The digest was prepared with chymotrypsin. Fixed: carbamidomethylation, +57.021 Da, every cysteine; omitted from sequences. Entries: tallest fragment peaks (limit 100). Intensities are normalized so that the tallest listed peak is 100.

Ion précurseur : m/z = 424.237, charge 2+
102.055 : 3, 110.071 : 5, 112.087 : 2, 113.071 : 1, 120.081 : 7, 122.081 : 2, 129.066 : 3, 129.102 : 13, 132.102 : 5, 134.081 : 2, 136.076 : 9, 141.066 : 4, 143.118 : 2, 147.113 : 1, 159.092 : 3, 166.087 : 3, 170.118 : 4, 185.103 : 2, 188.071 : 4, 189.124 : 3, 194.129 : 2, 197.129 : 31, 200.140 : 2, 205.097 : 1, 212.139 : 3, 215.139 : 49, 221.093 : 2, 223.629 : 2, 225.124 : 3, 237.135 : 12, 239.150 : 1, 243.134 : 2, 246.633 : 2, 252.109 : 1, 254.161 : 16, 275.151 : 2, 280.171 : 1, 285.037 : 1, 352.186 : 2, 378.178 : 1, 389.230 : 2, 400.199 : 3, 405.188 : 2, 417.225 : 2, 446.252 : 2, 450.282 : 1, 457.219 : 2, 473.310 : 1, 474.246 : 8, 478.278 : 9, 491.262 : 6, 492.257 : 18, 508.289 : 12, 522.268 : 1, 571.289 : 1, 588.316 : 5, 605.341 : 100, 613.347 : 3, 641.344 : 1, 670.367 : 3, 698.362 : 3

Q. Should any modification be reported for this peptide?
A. None to report.

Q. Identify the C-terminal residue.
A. Leucine or isoleucine (L/I)

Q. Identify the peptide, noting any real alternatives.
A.
1) ELPRYGL (99%)

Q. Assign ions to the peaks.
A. y(1) +L (132.102); y(2) +G (189.124); y(3) +Y (352.186); y(4) +R (508.289); y(5) +P (605.341); b(2) +EL (243.134); y(4)-NH3 (491.262); y(5)-NH3 (588.316); b(2)-H2O (225.124); b(4)-H2O (478.278); b(5)-H2O (641.344); b(6)-H2O (698.362); a(1) (102.055); a(2) (215.139); internal YG (221.093); internal PR (254.161); internal PRY (417.225); internal PRYG (474.246); imm(R-NH3) (112.087); imm(Y) (136.076)

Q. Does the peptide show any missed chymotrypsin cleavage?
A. 1 skipped, after Y5.

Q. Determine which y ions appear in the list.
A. y1, y2, y3, y4 and y5.

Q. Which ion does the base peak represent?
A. That peak, m/z 605.341, is y(5): the last 5 residues (PRYGL), charge 1+.

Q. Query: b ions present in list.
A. b2.